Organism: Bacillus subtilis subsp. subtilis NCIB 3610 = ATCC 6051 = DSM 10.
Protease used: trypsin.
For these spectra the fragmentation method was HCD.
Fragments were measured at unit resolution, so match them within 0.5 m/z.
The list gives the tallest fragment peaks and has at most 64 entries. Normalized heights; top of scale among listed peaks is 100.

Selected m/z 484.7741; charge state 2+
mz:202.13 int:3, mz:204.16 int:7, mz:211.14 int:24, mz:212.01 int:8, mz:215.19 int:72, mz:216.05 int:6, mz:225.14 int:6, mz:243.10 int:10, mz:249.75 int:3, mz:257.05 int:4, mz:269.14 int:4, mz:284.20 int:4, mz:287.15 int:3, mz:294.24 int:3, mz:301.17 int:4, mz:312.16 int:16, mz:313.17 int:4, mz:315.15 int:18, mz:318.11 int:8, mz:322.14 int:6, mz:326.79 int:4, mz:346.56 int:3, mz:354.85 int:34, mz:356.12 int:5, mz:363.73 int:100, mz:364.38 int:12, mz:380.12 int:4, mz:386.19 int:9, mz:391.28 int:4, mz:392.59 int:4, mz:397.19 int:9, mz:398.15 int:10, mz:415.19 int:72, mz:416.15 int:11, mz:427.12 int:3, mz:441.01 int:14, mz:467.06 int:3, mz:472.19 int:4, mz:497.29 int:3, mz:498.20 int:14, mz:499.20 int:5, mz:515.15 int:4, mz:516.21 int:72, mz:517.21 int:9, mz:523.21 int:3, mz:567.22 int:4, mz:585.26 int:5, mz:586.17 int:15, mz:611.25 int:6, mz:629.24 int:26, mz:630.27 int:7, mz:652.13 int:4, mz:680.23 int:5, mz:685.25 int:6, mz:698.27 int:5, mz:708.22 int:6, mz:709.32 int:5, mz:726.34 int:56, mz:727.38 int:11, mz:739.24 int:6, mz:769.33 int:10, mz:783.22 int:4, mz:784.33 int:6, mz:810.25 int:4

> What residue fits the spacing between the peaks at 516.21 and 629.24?
Observed 113.03, residue mass 113.08, matched to leucine or isoleucine (L/I).

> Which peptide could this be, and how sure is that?
ELPLTPNGK (0.99)

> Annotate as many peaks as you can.
204.16 -> y2 | 318.11 -> y3 | 415.19 -> y4 | 516.21 -> y5 | 629.24 -> y6 | 315.15 -> y6^2 | 726.34 -> y7 | 363.73 -> y7^2 | 243.10 -> b2 | 301.17 -> y3-17 | 397.19 -> y4-18 | 398.15 -> y4-17 | 498.20 -> y5-18 | 611.25 -> y6-18 | 354.85 -> y7-18^2 | 225.14 -> b2-18 | 322.14 -> b3-18 | 215.19 -> a2 | 312.16 -> a3 | 416.15 -> y4 iso1 | 517.21 -> y5 iso1 | 630.27 -> y6 iso1 | 727.38 -> y7 iso1

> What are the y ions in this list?
y2, y3, y4, y5, y6 and y7.